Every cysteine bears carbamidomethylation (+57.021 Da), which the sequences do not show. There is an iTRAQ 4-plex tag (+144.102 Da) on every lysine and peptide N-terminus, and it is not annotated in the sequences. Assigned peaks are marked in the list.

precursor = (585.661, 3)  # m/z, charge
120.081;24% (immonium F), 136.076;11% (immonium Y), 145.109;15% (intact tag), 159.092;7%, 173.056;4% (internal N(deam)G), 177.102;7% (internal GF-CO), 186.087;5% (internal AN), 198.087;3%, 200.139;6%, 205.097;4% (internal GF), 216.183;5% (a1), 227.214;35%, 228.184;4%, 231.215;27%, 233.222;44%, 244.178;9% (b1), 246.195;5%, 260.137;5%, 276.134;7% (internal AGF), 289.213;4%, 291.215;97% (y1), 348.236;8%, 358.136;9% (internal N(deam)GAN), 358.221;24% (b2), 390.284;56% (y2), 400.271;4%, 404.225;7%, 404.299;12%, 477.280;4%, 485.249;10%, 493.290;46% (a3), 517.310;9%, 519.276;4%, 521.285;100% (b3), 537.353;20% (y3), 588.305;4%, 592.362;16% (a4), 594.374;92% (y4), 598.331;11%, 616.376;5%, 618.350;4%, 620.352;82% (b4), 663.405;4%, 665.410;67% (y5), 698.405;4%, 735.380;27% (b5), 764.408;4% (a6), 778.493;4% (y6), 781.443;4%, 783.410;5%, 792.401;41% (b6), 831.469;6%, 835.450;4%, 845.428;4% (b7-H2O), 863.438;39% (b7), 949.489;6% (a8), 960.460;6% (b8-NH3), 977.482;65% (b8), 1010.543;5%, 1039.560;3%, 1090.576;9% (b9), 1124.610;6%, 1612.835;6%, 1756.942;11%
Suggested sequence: VNYVN(deam)GANIAGFVK (0.99)
Elemental formula: C75[13C]6H127N19[15N]2O22
Theoretical neutral mass: 1753.9607 Da
Backbone bonds with an ion: 13 of 13
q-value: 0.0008
Neutral mass: 1753.961 Da
Order not shown by the fragments: none

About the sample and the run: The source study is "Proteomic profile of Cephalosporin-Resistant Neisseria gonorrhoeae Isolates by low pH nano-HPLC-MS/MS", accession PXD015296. Sample: Neisseria gonorrhoeae. Recorded for this sample: material: cells; medium: GC agar; time: 20 h growth; extract: whole-cell lysate, tryptic peptides; itraq channels: reference strain ATCC 49226 (114) and three cephalosporin-resistant clinical isolates (115, 116, 117). The proteins underwent trypsin digestion. MS used: Q Exactive.